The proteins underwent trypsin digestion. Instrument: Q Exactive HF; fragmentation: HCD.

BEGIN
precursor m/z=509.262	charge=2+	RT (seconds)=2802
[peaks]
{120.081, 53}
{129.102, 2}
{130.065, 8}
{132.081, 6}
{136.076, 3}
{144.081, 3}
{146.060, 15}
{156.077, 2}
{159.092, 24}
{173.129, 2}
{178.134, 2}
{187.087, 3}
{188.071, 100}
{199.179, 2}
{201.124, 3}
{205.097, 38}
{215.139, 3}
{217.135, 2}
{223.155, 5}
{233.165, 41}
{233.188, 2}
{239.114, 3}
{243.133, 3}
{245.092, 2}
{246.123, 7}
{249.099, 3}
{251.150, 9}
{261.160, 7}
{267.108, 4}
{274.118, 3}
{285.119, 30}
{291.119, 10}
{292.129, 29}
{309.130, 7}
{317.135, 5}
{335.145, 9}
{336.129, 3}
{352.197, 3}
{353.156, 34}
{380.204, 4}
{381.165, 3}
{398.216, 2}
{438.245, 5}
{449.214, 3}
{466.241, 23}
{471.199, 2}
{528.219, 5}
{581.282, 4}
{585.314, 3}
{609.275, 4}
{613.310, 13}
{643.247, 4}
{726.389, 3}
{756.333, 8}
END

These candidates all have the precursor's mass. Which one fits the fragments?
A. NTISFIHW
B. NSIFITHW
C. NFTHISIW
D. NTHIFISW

Answer: D (NTHIFISW). The matched b and y ions number 1 for A, 1 for B, 2 for C and 6 for D.

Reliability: 0.99
Annotation: 120.081 immonium F, 159.092 immonium W, 173.129 IS-28 internal, 187.087 y(1)-18, 201.124 IS internal, 205.097 y(1), 223.155 HI-28 internal, 233.165 IF-28 internal, 239.114 TH internal, 251.150 HI internal, 261.160 IF internal, 274.118 y(2)-18, 292.129 y(2), 335.145 b(3)-18, 336.129 b(3)-17, 352.197 THI internal, 353.156 b(3), 398.216 HIF internal, 438.245 a(4), 449.214 b(4)-17, 466.241 b(4), 585.314 a(5), 613.310 b(5), 726.389 b(6)